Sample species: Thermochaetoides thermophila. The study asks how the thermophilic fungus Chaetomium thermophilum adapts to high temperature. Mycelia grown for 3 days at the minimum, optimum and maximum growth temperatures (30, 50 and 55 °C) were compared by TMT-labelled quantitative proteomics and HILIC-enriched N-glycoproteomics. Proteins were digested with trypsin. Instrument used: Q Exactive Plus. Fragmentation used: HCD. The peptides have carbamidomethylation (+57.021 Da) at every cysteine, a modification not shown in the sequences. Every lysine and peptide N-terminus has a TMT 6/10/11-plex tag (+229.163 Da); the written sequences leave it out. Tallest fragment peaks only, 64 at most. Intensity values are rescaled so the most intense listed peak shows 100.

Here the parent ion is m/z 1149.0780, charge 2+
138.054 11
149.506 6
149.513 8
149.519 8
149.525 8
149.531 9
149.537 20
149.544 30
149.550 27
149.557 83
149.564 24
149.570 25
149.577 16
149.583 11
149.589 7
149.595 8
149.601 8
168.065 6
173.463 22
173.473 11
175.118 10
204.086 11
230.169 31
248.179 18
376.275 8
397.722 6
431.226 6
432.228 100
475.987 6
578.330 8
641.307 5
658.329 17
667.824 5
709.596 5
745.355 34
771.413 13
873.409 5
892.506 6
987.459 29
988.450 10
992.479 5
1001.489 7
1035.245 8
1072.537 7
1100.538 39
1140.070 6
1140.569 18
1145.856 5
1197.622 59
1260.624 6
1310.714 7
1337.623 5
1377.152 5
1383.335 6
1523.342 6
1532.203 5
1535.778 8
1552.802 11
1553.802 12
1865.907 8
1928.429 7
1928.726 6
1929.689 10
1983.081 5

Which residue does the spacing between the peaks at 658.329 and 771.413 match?
Delta = 113.084; match: leucine or isoleucine (L/I) (residue mass 113.084).

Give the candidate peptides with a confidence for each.
SDPTDQNIPVTELPEWAR (99%)

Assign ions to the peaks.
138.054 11 ?
149.506 6 ?
149.513 8 ?
149.519 8 ?
149.525 8 ?
149.531 9 ?
149.537 20 ?
149.544 30 ?
149.550 27 ?
149.557 83 ?
149.564 24 ?
149.570 25 ?
149.577 16 ?
149.583 11 ?
149.589 7 ?
149.595 8 ?
149.601 8 ?
168.065 6 ?
173.463 22 ?
173.473 11 ?
175.118 10 y1
204.086 11 ?
230.169 31 intact tag
248.179 18 ?
376.275 8 ?
397.722 6 ?
431.226 6 ?
432.228 100 b2
475.987 6 ?
578.330 8 ?
641.307 5 y5-NH3
658.329 17 y5
667.824 5 ?
709.596 5 ?
745.355 34 b5
771.413 13 y6
873.409 5 b6
892.506 6 ?
987.459 29 b7
988.450 10 ?
992.479 5 ?
1001.489 7 y8
1035.245 8 ?
1072.537 7 a8
1100.538 39 b8
1140.070 6 parent-H2O++
1140.569 18 parent-NH3++
1145.856 5 ?
1197.622 59 y10
1260.624 6 ?
1310.714 7 y11
1337.623 5 ?
1377.152 5 ?
1383.335 6 ?
1523.342 6 ?
1532.203 5 ?
1535.778 8 y13-NH3
1552.802 11 y13
1553.802 12 y13 isotope
1865.907 8 b15
1928.429 7 ?
1928.726 6 ?
1929.689 10 ?
1983.081 5 ?

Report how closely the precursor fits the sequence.
Taking 1149.0842 as the calculated m/z, the error equals -5.4 ppm.

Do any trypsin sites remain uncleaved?
Zero missed sites.

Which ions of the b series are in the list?
b2, b5, b6, b7, b8 and b15.

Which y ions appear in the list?
y1, y5, y6, y8, y10, y11 and y13.